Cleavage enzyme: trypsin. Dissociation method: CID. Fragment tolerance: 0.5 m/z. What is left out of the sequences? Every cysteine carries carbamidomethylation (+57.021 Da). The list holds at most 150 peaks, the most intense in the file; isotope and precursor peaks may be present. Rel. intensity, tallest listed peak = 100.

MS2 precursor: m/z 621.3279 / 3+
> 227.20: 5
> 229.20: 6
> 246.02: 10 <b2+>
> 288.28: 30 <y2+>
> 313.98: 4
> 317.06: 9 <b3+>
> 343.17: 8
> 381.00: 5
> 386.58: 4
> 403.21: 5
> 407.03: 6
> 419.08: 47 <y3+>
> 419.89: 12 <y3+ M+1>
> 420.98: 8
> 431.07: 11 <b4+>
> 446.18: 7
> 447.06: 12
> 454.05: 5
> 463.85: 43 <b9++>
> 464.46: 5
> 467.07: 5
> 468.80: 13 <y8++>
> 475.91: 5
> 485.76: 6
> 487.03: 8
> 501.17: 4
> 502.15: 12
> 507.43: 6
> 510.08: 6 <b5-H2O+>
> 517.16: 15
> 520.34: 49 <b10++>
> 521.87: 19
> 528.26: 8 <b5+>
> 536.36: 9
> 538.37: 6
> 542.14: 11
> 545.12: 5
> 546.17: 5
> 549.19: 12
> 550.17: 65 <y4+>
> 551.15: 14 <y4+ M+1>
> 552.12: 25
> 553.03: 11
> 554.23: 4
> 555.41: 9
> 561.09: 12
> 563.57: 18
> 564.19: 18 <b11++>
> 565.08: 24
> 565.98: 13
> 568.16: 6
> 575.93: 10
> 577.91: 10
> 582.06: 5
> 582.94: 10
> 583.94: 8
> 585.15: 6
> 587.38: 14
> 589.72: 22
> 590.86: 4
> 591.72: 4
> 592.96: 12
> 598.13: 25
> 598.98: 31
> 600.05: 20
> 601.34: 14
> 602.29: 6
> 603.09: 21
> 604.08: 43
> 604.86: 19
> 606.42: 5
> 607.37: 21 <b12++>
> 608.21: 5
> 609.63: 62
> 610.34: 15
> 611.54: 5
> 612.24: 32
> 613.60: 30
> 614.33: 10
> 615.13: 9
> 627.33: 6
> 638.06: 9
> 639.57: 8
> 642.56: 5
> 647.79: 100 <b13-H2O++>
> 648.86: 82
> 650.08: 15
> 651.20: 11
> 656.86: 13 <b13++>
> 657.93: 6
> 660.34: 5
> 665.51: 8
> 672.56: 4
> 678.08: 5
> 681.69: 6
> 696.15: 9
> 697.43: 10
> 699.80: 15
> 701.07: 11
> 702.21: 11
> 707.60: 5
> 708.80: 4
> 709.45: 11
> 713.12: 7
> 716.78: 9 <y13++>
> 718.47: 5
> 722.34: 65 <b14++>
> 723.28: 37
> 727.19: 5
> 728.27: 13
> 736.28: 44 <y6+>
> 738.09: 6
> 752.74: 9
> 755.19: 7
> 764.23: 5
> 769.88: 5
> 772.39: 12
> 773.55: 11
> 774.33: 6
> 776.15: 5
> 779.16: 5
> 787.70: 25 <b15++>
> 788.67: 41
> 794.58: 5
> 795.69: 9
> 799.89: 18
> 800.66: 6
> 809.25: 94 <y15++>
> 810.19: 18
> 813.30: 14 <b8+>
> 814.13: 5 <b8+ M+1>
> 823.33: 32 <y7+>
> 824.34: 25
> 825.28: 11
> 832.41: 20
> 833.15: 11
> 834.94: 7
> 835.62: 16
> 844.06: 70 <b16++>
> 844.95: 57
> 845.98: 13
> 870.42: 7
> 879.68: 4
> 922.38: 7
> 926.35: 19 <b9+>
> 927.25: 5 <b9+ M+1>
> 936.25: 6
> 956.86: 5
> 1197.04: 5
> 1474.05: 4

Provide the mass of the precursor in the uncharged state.
1860.962 Da, i.e. (m/z − 1.00728) × 3.

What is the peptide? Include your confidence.
NMANPTALLLSSVMMLR
Match confidence: near certain

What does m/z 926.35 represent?
The peak at m/z 926.35 belongs to b9+, i.e. the first 9 residues (NMANPTALL), charge 1+.